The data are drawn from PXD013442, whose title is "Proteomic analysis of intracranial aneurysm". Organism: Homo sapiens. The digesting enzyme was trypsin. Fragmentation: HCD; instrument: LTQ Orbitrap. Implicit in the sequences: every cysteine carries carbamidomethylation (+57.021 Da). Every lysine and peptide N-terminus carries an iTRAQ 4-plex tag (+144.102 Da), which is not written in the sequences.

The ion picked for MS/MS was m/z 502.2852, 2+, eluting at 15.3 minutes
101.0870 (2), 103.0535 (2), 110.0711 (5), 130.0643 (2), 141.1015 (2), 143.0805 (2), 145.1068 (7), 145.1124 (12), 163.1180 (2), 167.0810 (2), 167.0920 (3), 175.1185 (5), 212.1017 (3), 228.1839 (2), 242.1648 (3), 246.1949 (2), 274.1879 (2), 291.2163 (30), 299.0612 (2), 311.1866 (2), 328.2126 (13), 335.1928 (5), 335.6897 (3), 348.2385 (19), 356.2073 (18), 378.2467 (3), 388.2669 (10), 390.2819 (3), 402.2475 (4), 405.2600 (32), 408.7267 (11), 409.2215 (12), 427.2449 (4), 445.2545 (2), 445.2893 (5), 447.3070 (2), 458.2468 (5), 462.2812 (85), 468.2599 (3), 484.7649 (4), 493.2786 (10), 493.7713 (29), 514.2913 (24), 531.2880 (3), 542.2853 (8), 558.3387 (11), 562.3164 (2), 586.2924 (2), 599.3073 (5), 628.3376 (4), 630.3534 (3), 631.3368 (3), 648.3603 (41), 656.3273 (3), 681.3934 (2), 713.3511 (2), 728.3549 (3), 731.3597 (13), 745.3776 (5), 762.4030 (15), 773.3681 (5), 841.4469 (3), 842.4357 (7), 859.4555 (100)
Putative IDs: {"PNWGGGK": "probable"}
Mods: only the fixed ones
Formula: C40[13C]6H70N12[15N]2O11
Monoisotopic mass: 1002.5490 Da
Error: +6.8 ppm
Measured neutral mass: 1002.556 Da
Peaks accounted for: b1 (242.1648), y1-17 (274.1879), y1 (291.2163), a2 (328.2126), y2 (348.2385), b2 (356.2073), y3 (405.2600), y4-17 (445.2545), y4 (462.2812), prec-18^2 (493.2786), prec-17^2 (493.7713), a3 (514.2913), b3 (542.2853), b4 (599.3073), a5 (628.3376), y5-17 (631.3368), y5 (648.3603), b5 (656.3273), b6 (713.3511), y6-17 (745.3776), y6 (762.4030)